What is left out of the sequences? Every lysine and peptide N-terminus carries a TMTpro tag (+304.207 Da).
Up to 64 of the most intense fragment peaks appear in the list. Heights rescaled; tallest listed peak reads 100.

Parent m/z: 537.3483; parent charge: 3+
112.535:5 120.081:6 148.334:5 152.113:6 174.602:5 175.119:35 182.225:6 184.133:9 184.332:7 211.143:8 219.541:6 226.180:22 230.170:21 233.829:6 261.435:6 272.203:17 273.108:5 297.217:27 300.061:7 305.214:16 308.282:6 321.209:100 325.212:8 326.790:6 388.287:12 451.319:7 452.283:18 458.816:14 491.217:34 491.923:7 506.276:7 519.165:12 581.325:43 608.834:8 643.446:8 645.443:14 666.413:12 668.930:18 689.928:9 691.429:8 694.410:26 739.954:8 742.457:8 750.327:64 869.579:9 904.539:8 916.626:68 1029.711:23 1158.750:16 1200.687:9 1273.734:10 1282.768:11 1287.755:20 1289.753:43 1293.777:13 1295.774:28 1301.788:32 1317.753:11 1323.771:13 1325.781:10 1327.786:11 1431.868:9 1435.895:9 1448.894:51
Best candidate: FEIPIKVR [very strong]
Modifications: only the fixed ones
Theoretical neutral mass: 1609.0212 Da
Precursor mass error: +1.1 ppm
Share of listed intensity explained: 29%
Cleavages seen: 6 of 7
Protein: Long-chain-fatty-acid--CoA ligase 4 (Acsl4, Q9QUJ7)
Species: Mus musculus
Precursor neutral mass: 1609.023 Da
Matched peaks:
ion	m/z
immonium F	120.081
y_1+	175.119
tag ion	305.214
b_1+	452.283
y_5++	458.816
b_2+	581.325
internal-PIK	643.446
a_3+	666.413
b_6++	668.930
b_3+	694.410
b_5+	904.539
y_5+	916.626
y_6+	1029.711
y_7+	1158.750

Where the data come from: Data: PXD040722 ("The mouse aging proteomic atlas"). The analysed material came from Mus musculus. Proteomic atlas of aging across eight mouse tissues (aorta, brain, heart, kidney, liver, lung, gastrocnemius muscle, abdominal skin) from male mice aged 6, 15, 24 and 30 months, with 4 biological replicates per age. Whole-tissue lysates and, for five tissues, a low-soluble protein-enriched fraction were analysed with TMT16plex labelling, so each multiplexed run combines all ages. Sample details: strain: C57BL/6J; genotype: wild type; mixed in run: ages 6, 15, 24 and 30 months. The digesting enzyme was trypsin. Data acquired on Orbitrap Fusion Lumos.